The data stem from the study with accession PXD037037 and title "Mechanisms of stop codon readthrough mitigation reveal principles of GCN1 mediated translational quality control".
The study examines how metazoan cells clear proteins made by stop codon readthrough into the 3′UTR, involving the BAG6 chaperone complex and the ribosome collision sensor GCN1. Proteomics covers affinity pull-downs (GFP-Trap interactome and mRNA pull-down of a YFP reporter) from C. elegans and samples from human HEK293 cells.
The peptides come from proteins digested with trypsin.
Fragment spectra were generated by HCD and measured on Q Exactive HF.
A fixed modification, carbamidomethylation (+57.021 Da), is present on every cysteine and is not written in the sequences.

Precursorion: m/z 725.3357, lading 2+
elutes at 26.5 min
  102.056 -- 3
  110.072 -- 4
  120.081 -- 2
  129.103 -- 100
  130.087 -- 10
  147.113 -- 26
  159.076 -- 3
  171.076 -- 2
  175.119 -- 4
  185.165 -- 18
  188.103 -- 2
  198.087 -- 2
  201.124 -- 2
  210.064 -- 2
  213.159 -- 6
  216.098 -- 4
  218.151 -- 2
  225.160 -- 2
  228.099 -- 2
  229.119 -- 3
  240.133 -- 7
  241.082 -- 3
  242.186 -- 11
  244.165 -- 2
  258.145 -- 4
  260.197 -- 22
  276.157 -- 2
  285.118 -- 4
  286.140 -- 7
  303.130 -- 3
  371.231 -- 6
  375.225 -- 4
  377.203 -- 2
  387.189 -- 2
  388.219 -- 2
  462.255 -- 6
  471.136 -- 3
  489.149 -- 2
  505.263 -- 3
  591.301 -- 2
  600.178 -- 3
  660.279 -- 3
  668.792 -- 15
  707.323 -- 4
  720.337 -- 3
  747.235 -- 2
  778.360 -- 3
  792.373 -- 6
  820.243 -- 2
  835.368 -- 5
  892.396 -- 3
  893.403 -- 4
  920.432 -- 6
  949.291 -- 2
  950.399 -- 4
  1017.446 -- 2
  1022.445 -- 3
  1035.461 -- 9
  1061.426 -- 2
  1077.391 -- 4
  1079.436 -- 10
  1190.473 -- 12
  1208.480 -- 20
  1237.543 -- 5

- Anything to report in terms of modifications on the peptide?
  No.

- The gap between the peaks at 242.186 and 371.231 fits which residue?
  For a gap of 129.045, the match is glutamate (E), with residue mass 129.043.

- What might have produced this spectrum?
  * IKEEDDEESDIK (confident, 99%)

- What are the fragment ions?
  y1-H2O: 129.103
y1: 147.113
y2: 260.197
y10: 1208.480
y11(2+): 668.792
b10: 1190.473
b2: 242.186
y1-NH3: 130.087
y9: 1079.436
y4: 462.255
b3: 371.231
y7: 835.368
y8: 950.399
y3: 375.225
immonium E: 102.056
y6: 720.337
y11-NH3(2+): 660.279
int EEDD: 489.149
y5: 591.301
y9-H2O: 1061.426
b2-NH3: 225.160
int KEE: 387.189
Apparently also in the isolation window: LVNTENASENTEK (2+), giving b2 213.159, y2 276.157, y3 377.203, y6 707.323, y7 778.360, y8 892.396